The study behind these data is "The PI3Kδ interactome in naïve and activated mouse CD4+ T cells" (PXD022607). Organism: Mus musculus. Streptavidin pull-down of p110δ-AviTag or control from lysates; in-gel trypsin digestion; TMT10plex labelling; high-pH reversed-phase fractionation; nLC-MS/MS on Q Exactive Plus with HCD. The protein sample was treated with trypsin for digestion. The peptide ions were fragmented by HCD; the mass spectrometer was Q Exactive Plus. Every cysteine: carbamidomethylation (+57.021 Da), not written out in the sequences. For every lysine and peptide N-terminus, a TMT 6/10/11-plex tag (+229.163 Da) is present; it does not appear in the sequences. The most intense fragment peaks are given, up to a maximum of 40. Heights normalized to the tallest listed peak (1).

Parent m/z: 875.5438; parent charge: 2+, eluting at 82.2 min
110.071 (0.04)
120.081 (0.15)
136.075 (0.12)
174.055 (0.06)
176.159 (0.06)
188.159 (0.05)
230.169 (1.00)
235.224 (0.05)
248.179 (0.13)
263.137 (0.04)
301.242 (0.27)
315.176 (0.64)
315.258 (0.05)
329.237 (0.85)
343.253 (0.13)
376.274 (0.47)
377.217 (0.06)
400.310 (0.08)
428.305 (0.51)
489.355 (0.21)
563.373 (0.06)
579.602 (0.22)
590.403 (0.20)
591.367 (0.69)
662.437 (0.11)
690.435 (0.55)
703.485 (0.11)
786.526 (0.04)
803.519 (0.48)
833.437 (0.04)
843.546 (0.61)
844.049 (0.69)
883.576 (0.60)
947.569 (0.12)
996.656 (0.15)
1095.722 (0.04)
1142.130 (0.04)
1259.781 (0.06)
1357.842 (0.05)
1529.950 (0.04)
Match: VVYVLPM(ox)LTIK [99%]
Modified residues: oxidation on M7
Chemical formula: C78[13C]8H146N14[15N]2O19S
Theoretical neutral mass: 1749.0880 Da
Share of listed intensity explained: 81%
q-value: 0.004
Measured neutral mass: 1749.073 Da
Order not fixed by the main ion series: P6-M7
Annotated peaks: 230.169 is cleaved tag, 329.237 is b1, 591.367 is b3, 844.049 is parent-CH4SO²⁺+i, 843.546 is parent-CH4SO²⁺, 883.576 is y6-CH4SO, 690.435 is b4, 428.305 is b2, 803.519 is b5, 376.274 is y1, 301.242 is a1, 489.355 is y2, 590.403 is y3, 996.656 is y7-CH4SO, 136.075 is imm. Y, 947.569 is y6, 703.485 is y4, 662.437 is a4, 400.310 is a2, 563.373 is a3, 786.526 is y5-CH4SO, 263.137 is int. VY, 1095.722 is y8-CH4SO